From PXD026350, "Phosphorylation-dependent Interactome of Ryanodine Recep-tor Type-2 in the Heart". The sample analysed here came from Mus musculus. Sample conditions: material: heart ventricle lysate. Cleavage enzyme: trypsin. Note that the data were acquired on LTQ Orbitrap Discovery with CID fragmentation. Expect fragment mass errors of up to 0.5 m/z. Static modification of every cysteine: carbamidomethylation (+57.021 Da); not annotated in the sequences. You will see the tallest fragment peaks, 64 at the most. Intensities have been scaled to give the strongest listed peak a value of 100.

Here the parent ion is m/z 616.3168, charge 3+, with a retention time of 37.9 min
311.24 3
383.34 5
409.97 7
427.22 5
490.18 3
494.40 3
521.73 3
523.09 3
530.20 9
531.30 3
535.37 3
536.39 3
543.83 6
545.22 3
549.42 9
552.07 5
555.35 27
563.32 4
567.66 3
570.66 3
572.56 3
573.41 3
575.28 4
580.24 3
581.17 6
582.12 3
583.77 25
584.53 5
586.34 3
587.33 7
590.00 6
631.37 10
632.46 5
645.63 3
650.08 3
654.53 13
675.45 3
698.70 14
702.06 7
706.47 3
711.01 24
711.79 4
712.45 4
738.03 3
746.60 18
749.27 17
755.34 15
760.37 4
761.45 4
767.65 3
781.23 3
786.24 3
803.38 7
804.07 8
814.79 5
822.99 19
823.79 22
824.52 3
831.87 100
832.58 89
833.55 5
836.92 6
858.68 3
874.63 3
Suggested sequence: AIGNALKSW(+31.99)NETFHAR (0.85)
Modifications: dioxidation on W9 | Error: +8.9 ppm | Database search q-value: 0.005 | Source protein: ATP synthase peripheral stalk subunit d, mitochondrial (Atp5pd, Q9DCX2) | Position in protein: 26-41 | Residues whose order the peaks leave open: A1-I2, G3-N4, K7-S8, W9-N10, F13-R16
Interpreted peaks: 831.87 = y14^2+; 711.01 = y11^2+; 822.99 = y14-H2O^2+; 746.60 = y12^2+; 755.34 = b8; 654.53 = y10^2+; 631.37 = y5; 530.20 = y4; 427.22 = b5; 632.46 = y5 isotope; 760.37 = y6; 531.30 = y4 isotope